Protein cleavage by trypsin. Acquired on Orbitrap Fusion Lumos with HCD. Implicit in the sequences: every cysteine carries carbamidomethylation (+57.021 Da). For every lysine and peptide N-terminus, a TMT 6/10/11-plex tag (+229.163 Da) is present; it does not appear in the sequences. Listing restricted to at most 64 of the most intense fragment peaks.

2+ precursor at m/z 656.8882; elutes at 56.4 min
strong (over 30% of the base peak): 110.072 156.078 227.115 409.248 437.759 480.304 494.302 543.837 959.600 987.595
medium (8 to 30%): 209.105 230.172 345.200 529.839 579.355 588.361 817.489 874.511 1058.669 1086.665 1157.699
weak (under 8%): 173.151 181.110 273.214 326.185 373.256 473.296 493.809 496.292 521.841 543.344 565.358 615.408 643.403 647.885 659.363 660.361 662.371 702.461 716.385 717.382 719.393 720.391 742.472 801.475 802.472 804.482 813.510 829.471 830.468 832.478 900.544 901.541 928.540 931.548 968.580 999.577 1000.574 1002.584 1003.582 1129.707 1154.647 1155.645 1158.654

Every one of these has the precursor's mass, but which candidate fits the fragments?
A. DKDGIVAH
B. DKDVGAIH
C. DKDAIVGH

DKDGIVAH, choice A. Matching the b and y ions to the spectrum gives 16 for A, 8 for B and 8 for C.

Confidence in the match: 0.99
Fragment matches: 156.078 is y1, 227.115 is y2, 326.185 is y3, 496.292 is y5, 968.580 is y7, 345.200 is b1, 702.461 is b2, 817.489 is b3, 874.511 is b4, 437.759 is b4++, 987.595 is b5, 494.302 is b5++, 1086.665 is b6, 543.837 is b6++, 1157.699 is b7, 579.355 is b7++, 209.105 is y2-H2O, 959.600 is a5, 1058.669 is a6, 1129.707 is a7, 647.885 is prec-H2O++, 473.296 is int KD, 643.403 is int KDGI, 110.072 is immonium H, 230.172 is tag ion